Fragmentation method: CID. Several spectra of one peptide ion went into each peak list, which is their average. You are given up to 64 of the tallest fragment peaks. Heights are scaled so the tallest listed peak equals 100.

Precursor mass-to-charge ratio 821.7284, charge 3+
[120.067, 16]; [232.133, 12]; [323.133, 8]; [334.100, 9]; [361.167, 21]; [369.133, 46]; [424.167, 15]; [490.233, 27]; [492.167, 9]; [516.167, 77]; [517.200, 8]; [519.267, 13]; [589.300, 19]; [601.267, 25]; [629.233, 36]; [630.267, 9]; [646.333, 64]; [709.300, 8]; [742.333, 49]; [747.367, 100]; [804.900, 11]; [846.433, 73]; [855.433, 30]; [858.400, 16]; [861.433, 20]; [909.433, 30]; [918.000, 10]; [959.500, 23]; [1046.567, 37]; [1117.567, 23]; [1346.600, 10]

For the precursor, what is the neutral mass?
By the relation M = (m/z − 1.00728) × 3, M is 2462.163 Da.

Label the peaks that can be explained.
232.133 [y2 +GR] | 490.233 [y4 +EE] | 589.300 [y5 +V] | 646.333 [y6 +G] | 747.367 [y7 +T] | 846.433 [y8 +V] | 959.500 [y9 +I] | 1046.567 [y10 +S] | 1117.567 [y11 +A] | 804.900 [y15^2] | 861.433 [y16^2 +L] | 918.000 [y17^2 +L] | 369.133 [b4] | 516.167 [b5 +M(+15.99)] | 742.333 [b7 +IL] | 855.433 [b8 +L] | 1346.600 [b12] | 909.433 [y17-NH3^2]

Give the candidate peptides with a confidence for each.
1) Q(-17.03)AADM(+15.99)ILLDDNFASIVTGVEEGR (confident, 99%)

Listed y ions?
y2, y4, y5, y6, y7, y8, y9, y10, y11, y15, y16 and y17.

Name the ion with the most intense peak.
m/z 747.367 is y7: the last 7 residues (TGVEEGR), charge 1+.

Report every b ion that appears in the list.
b4, b5, b7, b8 and b12.